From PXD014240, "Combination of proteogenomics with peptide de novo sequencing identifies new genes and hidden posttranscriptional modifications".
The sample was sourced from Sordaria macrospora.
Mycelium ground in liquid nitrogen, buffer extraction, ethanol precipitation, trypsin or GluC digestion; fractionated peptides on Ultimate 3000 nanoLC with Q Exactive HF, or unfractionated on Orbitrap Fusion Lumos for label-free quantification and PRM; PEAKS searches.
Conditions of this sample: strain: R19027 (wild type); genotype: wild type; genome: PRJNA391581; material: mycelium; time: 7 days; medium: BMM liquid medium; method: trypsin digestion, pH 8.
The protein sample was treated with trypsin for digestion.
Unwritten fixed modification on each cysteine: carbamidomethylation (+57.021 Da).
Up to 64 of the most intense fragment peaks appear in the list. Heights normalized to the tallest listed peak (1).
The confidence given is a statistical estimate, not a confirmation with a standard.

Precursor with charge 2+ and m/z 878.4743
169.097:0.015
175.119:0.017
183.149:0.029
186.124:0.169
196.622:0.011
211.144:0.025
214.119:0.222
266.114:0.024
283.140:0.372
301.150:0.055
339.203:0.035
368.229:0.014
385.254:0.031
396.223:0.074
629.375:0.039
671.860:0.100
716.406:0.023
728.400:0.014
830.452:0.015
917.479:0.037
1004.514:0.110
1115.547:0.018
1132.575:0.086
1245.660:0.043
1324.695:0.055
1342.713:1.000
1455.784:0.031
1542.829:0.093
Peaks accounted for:
175.12  y1 +R
385.25  y3 +PI
629.38  y5 +PF
716.41  y6 +S
830.45  y7 +N
917.48  y8 +S
1004.51  y9 +S
1132.58  y10 +Q
1245.66  y11 +L
1342.71  y12 +P
671.86  y12 2+
1455.78  y13 +I
728.40  y13 2+
1542.83  y14 +S
214.12  b2 +NV
301.15  b3 +S
368.23  y3-NH3
1115.55  y10-NH3
1324.70  y12-H2O
283.14  b3-H2O
396.22  b4-H2O
186.12  a2
183.15  internal-IP-CO
211.14  internal-IP
339.20  internal-PLQ
Plausible peptides:
- NVSIPLQSSNSPFPIR (near certain)
Modified residues: none
Bonds covered: 12 of 15
Protein's organism: Sordaria macrospora
Observed mass: 1754.934 Da